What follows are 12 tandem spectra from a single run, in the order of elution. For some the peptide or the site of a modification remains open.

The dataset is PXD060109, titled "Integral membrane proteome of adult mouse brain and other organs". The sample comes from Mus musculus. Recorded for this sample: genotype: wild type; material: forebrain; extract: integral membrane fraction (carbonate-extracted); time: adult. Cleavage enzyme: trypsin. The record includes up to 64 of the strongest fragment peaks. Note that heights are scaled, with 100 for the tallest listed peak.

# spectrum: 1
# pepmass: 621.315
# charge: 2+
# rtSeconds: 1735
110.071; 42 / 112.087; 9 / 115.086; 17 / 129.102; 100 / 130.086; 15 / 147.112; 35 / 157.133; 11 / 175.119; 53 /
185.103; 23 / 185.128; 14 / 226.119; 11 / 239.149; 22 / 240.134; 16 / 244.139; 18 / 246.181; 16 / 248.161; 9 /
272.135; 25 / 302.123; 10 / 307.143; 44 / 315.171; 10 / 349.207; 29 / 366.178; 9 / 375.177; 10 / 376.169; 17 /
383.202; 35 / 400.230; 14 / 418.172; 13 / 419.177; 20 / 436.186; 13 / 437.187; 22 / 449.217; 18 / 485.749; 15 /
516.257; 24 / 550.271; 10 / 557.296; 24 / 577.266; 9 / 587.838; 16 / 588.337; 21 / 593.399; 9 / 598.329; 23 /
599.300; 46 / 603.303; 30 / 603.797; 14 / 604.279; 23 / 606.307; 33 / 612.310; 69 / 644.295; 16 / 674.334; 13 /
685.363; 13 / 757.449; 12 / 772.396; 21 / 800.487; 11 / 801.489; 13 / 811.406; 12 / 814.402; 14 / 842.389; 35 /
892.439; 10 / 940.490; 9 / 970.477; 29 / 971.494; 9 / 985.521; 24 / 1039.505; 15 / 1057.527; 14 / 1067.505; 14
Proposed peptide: (fo)-RSPTSSPTPQR
Confidence: 85%
Competing matches: none
Peak annotations: parent-H2O 2+ = 612.310; y1 = 175.119; b8 = 842.389; y3-NH3 = 383.202; b2 = 272.135; b1 = 185.103; y5 = 598.329; y7 = 772.396; a2 = 244.139; b6 = 644.295; y10-H2O = 1039.505; y9 2+ = 485.749; a8 = 814.402; b10 = 1067.505; y3 = 400.230; y10 = 1057.527; y6 = 685.363; imm(R-NH3) = 112.087

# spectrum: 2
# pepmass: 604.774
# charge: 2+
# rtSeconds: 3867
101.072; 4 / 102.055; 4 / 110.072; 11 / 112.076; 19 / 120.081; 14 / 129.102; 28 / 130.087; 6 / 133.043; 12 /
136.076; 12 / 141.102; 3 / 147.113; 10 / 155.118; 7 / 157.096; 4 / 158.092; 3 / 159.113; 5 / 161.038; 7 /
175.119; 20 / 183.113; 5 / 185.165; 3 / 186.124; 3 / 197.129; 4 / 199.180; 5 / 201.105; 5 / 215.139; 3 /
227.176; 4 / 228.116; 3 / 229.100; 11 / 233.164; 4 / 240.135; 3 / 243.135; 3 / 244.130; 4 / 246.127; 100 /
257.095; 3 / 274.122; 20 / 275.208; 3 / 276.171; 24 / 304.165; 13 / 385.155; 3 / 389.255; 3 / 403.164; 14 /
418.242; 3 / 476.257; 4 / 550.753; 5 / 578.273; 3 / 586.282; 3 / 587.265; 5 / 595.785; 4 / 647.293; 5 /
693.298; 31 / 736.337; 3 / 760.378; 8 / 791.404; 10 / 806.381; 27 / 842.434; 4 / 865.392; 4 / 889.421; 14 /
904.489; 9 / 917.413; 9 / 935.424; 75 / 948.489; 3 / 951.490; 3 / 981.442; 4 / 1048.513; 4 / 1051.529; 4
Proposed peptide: C(cam)IELS(fo)C(cam)GSVR
Confidence: 90%
Competing matches: none
Peak annotations: a2 = 246.127; y8 = 935.424; y6 = 693.298; y7 = 806.381; y1 = 175.119; b2 = 274.122; b3 = 403.164; a1 = 133.043; y8-H2O = 917.413; y9 = 1048.513; imm(E) = 102.055; int GSV = 244.130; y5 = 578.273; y4 = 418.242; int IE-CO = 215.139; y1-NH3 = 158.092; b3-H2O = 385.155; int IE = 243.135

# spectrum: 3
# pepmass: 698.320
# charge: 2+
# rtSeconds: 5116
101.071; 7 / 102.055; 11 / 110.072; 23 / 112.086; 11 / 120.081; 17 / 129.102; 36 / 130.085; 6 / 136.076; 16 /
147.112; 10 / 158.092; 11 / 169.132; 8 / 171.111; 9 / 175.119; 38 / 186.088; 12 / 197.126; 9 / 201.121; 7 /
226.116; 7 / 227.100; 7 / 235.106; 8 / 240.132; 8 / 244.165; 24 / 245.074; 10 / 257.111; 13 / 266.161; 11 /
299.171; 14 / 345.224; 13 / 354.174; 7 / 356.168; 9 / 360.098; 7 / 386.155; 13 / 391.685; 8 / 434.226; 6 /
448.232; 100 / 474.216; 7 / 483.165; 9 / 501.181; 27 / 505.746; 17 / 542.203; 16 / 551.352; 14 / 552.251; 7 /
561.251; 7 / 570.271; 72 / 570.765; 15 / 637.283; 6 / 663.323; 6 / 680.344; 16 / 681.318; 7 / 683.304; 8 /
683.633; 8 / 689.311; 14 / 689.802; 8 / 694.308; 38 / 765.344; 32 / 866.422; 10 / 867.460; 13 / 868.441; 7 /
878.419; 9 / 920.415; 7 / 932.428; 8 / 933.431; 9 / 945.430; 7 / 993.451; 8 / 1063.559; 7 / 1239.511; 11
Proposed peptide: (fo)-LDEDLAGYC(cam)RR
Confidence: 90%
Competing matches: none
Peak annotations: y7 2+ = 448.232; y9 2+ = 570.271; y1 = 175.119; y5-NH3 = 694.308; y6-NH3 = 765.344; b4 = 501.181; y8 2+ = 505.746; imm(Y) = 136.076; parent-H2O 2+ = 689.311; b3 = 386.155; b2 = 257.111; y1-NH3 = 158.092; imm(E) = 102.055; imm(R-NH3) = 112.086; y7-NH3 = 878.419; b4-H2O = 483.165; y5 2+ = 356.168; y6 2+ = 391.685; y8-NH3 = 993.451; parent-NH3 2+ = 689.802; y9-H2O 2+ = 561.251; y3-NH3 = 474.216; y4-NH3 = 637.283

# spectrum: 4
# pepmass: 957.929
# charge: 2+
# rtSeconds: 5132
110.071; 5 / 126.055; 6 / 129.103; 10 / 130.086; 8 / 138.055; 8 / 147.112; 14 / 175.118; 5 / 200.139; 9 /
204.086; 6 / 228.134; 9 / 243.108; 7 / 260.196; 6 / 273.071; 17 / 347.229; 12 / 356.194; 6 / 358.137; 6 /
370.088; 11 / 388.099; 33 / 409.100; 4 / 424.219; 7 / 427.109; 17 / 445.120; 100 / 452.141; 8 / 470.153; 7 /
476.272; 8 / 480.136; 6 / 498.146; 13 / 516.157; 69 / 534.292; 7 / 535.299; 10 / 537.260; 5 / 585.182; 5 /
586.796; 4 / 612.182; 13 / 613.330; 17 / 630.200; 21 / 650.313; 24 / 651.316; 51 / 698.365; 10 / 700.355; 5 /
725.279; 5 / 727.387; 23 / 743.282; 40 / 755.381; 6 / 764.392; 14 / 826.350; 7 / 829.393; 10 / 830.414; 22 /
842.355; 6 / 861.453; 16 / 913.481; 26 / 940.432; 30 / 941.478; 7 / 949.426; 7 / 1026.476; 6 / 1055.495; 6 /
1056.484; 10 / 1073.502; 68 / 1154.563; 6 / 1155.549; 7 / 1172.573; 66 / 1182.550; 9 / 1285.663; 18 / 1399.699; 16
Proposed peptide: (fo)-EDDGANIVC(cam)SVNHESLK
Confidence: 90%
Competing matches: none
Peak annotations: b4 = 445.120; b5 = 516.157; y9 = 1073.502; y10 = 1172.573; b7 = 743.282; b3 = 388.099; y8 = 913.481; b6 = 630.200; y11 = 1285.663; b4-H2O = 427.109; y5 = 613.330; b2 = 273.071; y12 = 1399.699; y1 = 147.112; y14 2+ = 764.392; b6-H2O = 612.182; b5-H2O = 498.146; y3 = 347.229; b3-H2O = 370.088; y1-H2O = 129.103; y9-NH3 = 1056.484; int NI-CO = 200.139; int NI = 228.134; y1-NH3 = 130.086; y4 = 476.272; parent-NH3 2+ = 949.426; int GAN = 243.108; y10-NH3 = 1155.549; y2 = 260.196; y9-H2O = 1055.495; b8 = 842.355; y10-H2O = 1154.563; int GANI = 356.194; int DGAN = 358.137; y14-H2O 2+ = 755.381; y12 2+ = 700.355; b7-H2O = 725.279; y9 2+ = 537.260; imm(H) = 110.071; y10 2+ = 586.796

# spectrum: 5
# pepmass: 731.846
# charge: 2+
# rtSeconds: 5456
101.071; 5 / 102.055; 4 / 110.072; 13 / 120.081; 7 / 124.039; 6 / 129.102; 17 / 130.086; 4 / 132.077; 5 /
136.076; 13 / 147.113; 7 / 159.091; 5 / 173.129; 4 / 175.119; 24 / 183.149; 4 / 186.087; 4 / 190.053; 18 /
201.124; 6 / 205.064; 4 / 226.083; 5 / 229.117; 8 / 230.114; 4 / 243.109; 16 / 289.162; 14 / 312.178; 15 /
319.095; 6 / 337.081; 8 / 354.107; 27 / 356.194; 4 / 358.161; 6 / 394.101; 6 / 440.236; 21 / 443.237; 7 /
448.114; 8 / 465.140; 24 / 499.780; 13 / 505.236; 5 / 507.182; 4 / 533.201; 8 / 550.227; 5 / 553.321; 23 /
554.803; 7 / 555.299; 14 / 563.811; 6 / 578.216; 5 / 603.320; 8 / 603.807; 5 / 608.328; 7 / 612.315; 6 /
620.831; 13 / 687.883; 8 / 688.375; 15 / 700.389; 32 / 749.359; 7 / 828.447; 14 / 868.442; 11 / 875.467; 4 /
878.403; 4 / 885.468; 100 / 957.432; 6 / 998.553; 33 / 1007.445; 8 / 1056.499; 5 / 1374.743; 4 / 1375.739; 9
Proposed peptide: AC(triox)NQLGQFLQHR
Confidence: 90%
Competing matches: none
Peak annotations: y7 = 885.468; y8 = 998.553; y5 = 700.389; b4 = 465.140; y1 = 175.119; y4 = 553.321; y3 = 440.236; int NQ = 243.109; y2 = 312.178; y9-NH3 2+ = 555.299; y6 = 828.447; y10 2+ = 620.831; y8 2+ = 499.780; imm(H) = 110.072; y7-NH3 = 868.442; b4-NH3 = 448.114; b3 = 337.081; y7 2+ = 443.237; imm(F) = 120.081; y10-NH3 2+ = 612.315; int C(triox)NQ = 394.101; y9 2+ = 563.811; imm(Q) = 101.071; int NQL = 356.194; int GQ = 186.087

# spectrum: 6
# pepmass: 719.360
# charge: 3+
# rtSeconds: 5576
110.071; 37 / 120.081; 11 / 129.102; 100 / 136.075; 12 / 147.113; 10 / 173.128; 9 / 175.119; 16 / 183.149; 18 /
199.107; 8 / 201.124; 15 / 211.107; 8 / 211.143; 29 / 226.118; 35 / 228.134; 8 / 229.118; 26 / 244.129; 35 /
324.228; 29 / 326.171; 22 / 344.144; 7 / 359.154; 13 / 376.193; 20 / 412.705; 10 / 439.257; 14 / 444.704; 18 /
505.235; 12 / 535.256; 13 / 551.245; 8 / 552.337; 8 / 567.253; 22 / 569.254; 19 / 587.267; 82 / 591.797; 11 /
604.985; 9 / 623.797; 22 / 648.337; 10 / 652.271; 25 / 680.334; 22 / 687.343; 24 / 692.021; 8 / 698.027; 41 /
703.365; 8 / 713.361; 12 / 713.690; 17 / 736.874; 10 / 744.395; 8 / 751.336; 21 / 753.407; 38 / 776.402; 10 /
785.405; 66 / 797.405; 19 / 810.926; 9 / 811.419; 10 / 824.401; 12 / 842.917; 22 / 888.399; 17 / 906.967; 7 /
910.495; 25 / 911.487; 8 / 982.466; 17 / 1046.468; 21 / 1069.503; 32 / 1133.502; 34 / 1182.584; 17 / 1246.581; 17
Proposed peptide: (fo)-SLDKDPLLLSGTHVM(ox)EGSGR
Confidence: 80%
Competing matches: S(fo)LDKDPLLLSGTHVM(ox)EGSGR (confidence 10%)
The doubt is over which residue is modified.
Peak annotations under the best match: b5 = 587.267; y15 2+ = 785.405; parent-CH4SO 3+ = 698.027; y15-CH4SO 2+ = 753.407; imm(H) = 110.071; int DK = 244.129; y11 = 1133.502; y11-CH4SO = 1069.503; int PL = 211.143; int PLL = 324.228; b2 = 229.118; b8 = 910.495; y6 = 652.271; y7-CH4SO = 687.343; y11 2+ = 567.253; y12 2+ = 623.797; y13 2+ = 680.334; y16 2+ = 842.917; int DPL = 326.171; y10 = 1046.468; y7 = 751.336; y4 = 376.193; b5-H2O = 569.254; b7 = 797.405; y8 2+ = 444.704; int PL-CO = 183.149; b19-H2O 2+ = 982.466; y8 = 888.399; parent-NH3 3+ = 713.690; y12 = 1246.581; y12-CH4SO = 1182.584; y1 = 175.119; a2 = 201.124; int DPLL = 439.257; int DKD = 359.154; y11-CH4SO 2+ = 535.256; y8-CH4SO = 824.401; y5 = 505.235; parent-H2O 3+ = 713.361; y12-CH4SO 2+ = 591.797; y15-H2O 2+ = 776.402; y14 2+ = 736.874; y8-CH4SO 2+ = 412.705; y13-CH4SO 2+ = 648.337; b2-H2O = 211.107; b13 2+ = 703.365; b14-NH3 2+ = 744.395; y17 2+ = 906.967; b3 = 344.144

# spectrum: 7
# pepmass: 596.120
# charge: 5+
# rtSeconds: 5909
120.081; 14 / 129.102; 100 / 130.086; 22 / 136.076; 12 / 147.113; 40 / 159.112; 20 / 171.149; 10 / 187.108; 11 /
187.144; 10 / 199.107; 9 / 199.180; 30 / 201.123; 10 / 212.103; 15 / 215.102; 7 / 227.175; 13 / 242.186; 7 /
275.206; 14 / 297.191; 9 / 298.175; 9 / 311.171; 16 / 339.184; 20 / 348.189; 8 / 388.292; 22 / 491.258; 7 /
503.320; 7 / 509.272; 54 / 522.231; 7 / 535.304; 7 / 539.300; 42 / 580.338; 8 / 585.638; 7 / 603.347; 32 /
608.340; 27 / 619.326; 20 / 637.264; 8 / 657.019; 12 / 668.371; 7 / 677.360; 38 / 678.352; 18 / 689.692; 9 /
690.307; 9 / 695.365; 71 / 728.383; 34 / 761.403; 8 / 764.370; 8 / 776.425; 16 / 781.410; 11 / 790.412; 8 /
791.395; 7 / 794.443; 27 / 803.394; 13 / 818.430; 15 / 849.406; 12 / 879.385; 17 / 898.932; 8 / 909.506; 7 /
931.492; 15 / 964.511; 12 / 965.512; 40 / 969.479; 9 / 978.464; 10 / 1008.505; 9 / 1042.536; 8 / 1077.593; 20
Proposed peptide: not identified

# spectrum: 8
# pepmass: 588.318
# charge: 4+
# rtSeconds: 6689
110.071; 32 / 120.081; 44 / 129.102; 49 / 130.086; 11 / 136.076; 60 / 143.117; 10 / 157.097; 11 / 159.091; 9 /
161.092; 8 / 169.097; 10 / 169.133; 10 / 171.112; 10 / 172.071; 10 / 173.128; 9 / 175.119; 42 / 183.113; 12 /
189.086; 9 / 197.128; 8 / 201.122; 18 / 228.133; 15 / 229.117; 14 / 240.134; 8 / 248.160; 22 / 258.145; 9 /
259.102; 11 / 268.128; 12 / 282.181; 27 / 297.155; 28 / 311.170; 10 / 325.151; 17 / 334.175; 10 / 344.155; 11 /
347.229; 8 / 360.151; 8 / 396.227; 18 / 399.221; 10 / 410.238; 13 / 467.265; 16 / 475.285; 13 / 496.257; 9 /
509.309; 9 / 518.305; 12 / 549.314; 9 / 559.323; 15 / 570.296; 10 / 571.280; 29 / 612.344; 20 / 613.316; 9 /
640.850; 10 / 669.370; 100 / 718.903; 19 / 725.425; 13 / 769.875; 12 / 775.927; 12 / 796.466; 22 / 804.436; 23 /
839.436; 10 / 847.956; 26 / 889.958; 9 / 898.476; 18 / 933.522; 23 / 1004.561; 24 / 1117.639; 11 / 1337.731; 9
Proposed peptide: ISVAGVT(fo)SGNVGYLAHAIHQVTK
Confidence: 25%
Competing matches: (fo)-ISVAGVTSGNVGYLAHAIHQVTK (confidence 5%)
The doubt is over which residue is modified.
Peak annotations under the best match: y12 2+ = 669.370; imm(Y) = 136.076; y1-H2O = 129.102; imm(H) = 110.071; b3-H2O = 282.181; y16 2+ = 847.956; y9 = 1004.561; y15 2+ = 804.436; y8 = 933.522; y2 = 248.160; y7 = 796.466; y5 = 612.344; y13 2+ = 718.903; b2 = 201.122; y8 2+ = 467.265; int QV = 228.133; y10 2+ = 559.323; int VT(fo) = 229.117; b5-H2O = 410.238; y6 = 725.425; y4 = 475.285; b2-H2O = 183.113; y14 2+ = 775.927; y1-NH3 = 130.086; int SGN = 259.102; y10 = 1117.639; int GV = 157.097; int GYL = 334.175; int VA-CO = 143.117; int VA = 171.112; y11 2+ = 640.850; int GN = 172.071; y16-NH3 2+ = 839.436; b6-H2O = 509.309; int SVA = 258.145; a2 = 173.128; y12 = 1337.731; int SVA-H2O = 240.134; y3 = 347.229

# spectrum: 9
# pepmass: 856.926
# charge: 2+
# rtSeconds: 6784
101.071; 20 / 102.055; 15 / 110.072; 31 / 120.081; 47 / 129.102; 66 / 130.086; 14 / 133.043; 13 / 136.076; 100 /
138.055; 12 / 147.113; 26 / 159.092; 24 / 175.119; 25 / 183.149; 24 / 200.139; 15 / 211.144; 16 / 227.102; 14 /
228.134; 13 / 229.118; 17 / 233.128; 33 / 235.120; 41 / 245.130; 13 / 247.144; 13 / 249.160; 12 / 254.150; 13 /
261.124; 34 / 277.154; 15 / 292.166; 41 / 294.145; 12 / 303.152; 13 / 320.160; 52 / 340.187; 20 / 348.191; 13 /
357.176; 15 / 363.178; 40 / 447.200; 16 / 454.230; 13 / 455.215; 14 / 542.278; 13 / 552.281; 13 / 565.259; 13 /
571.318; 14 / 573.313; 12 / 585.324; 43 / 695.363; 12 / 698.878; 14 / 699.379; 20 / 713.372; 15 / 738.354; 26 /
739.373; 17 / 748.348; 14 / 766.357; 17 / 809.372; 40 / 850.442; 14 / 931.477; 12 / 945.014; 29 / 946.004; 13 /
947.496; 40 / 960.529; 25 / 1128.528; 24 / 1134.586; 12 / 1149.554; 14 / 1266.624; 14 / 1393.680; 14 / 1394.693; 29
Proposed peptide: K(fo)YPYWPHQPIENL
Confidence: 30%
Competing matches: none
Peak annotations: imm(Y) = 136.076; a1 = 129.102; b2 = 320.160; y5 = 585.324; a2 = 292.166; y8 = 947.496; int PHQ = 363.178; int PYWPHQ = 809.372; imm(H) = 110.072; imm(W) = 159.092; b8 = 1128.528; imm(Q) = 101.071; int PIE = 340.187; b5 = 766.357; y2-NH3 = 229.118; int PYW = 447.200; imm(E) = 102.055; y3-H2O = 357.176; y7 = 850.442; y11 = 1393.680; b5-H2O = 748.348; int PIEN = 454.230; y2-H2O = 228.134; int PHQPI = 573.313; y6-H2O = 695.363

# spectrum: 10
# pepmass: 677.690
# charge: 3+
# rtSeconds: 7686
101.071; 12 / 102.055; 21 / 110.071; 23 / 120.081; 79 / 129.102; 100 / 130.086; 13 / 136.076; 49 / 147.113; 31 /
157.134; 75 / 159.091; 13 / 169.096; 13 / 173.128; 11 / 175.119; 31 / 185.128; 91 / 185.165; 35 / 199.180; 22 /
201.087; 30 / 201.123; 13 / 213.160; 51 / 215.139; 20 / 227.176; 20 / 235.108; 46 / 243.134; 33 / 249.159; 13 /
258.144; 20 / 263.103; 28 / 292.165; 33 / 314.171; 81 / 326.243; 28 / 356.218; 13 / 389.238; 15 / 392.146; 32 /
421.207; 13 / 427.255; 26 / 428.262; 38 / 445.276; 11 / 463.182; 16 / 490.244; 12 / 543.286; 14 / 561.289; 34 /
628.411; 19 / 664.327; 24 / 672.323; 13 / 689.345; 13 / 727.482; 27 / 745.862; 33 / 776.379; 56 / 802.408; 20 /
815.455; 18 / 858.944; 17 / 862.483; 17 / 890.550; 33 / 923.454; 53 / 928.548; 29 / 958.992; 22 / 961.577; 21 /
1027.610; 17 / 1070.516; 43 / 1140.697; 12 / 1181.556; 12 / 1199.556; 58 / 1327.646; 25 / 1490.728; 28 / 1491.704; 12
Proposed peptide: IAELIYKEFFSQGDLEK at M+1
Confidence: 99%
Competing matches: none
Peak annotations: y1-H2O = 129.102; b2 = 185.128; b3 = 314.171; imm(F) = 120.081; a2 = 157.134; y10 = 1199.556; y7 = 776.379; y8 = 923.454; imm(Y) = 136.076; int FS = 235.108; y9 = 1070.516; y5 = 561.289; y12 2+ = 745.862; int YK = 292.165; int EL = 243.134; y1 = 147.113; int AE = 201.087; y12 = 1490.728; b4 = 427.255; y11 = 1327.646; y11 2+ = 664.327; y16 2+ = 958.992; int LI-CO = 199.180; imm(E) = 102.055; int EL-CO = 215.139; int LI = 227.176; y2-H2O = 258.144; y13 2+ = 802.408; y14 2+ = 858.944; y3 = 389.238; y5-H2O = 543.286; y6-NH3 = 672.323; int ELI = 356.218; int YKE = 421.207; y1-NH3 = 130.086; y6 = 689.345; imm(Q) = 101.071; y10-H2O = 1181.556

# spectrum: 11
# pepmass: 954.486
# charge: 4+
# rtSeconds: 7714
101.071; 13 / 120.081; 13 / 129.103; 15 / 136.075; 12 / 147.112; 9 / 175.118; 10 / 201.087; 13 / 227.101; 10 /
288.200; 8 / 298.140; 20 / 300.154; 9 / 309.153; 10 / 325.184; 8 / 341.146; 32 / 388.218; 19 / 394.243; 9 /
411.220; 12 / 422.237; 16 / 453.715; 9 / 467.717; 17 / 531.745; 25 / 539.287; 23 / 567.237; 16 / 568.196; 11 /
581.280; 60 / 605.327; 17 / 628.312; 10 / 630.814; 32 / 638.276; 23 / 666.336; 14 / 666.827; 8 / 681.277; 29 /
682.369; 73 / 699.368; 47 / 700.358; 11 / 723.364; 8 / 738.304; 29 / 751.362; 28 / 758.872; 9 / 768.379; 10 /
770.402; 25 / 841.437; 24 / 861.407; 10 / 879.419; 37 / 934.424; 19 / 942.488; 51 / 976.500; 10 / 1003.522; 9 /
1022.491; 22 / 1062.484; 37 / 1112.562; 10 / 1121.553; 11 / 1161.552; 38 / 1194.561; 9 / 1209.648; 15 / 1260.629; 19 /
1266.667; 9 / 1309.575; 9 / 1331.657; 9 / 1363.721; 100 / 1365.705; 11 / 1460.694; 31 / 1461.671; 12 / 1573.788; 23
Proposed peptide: HS(fo)EEGLGPVQVVAEIPDQPEALQPGPGITAAPVDSGPK
Confidence: 55%
Competing matches: (fo)-HSEEGLGPVQVVAEIPDQPEALQPGPGITAAPVDSGPK (confidence 10%)
The doubt is over which residue is modified.
Peak annotations under the best match: y15 = 1363.721; y15 2+ = 682.369; b11 2+ = 581.280; y10 = 942.488; y7 = 699.368; b11 = 1161.552; b10 = 1062.484; b12 2+ = 630.814; b6 2+ = 341.146; b14 = 1460.694; b7 = 738.304; b6 = 681.277; y8 = 770.402; b10 2+ = 531.745; y9 = 841.437; int PDQPEA = 638.276; b15 = 1573.788; int PEA = 298.140; b12 = 1260.629; b9 = 934.424; y4 = 388.218; b9 2+ = 467.717; y13 2+ = 605.327; int PGPGI = 422.237; int PDQPE = 567.237; y1-H2O = 129.103; y13 = 1209.648; b13 2+ = 666.336; imm(Q) = 101.071; int AE = 201.087; int AEIP = 411.220; b5 = 568.196; int PGPG = 309.153; y23-H2O 2+ = 1112.562; int PE = 227.101; y14 = 1266.667; int EGL = 300.154; y1 = 147.112; b13 = 1331.657; int PVQ = 325.184

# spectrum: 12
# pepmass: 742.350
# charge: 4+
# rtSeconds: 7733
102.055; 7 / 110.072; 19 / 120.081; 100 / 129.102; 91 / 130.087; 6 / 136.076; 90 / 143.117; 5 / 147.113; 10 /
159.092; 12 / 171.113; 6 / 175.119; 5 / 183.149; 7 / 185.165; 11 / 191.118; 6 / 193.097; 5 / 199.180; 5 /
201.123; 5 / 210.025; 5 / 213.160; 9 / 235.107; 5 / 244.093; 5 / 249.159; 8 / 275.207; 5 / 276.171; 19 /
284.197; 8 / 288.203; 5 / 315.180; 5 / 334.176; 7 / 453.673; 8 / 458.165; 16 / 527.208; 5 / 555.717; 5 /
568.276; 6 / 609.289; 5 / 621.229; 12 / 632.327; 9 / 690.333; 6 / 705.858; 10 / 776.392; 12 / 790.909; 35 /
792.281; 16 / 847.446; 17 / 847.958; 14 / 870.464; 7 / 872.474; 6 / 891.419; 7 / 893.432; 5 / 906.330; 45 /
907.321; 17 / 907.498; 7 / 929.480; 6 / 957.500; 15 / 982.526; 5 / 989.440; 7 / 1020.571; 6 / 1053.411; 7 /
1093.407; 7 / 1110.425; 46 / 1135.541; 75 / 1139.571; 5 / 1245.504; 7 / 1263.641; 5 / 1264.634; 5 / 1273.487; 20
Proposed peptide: (fo)-EYHYGNNFGYIVAFKPFDGEEWKK
Confidence: 85%
Competing matches: none
Peak annotations: imm(F) = 120.081; y1-H2O = 129.102; imm(Y) = 136.076; y9 = 1135.541; b9 = 1110.425; b7 = 906.330; y13 2+ = 790.909; b10 = 1273.487; int FK = 276.171; imm(H) = 110.072; y14 2+ = 847.446; b3 = 458.165; y16 2+ = 957.500; y6 = 776.392; imm(W) = 159.092; b4 = 621.229; int IV-CO = 185.165; y11 2+ = 705.858; y1 = 147.113; int IV = 213.160; y10 2+ = 632.327; b7 2+ = 453.673; int IVA = 284.197; int GYI = 334.176; y7 = 891.419; imm(E) = 102.055; b9-NH3 = 1093.407; b8 = 1053.411; int VA = 171.113; y9 2+ = 568.276; y1-NH3 = 130.087; y10 isotope = 1264.634; y10 = 1263.641; b8 2+ = 527.208; y2 = 275.207; int WK = 315.180; int VA-CO = 143.117; b9 2+ = 555.717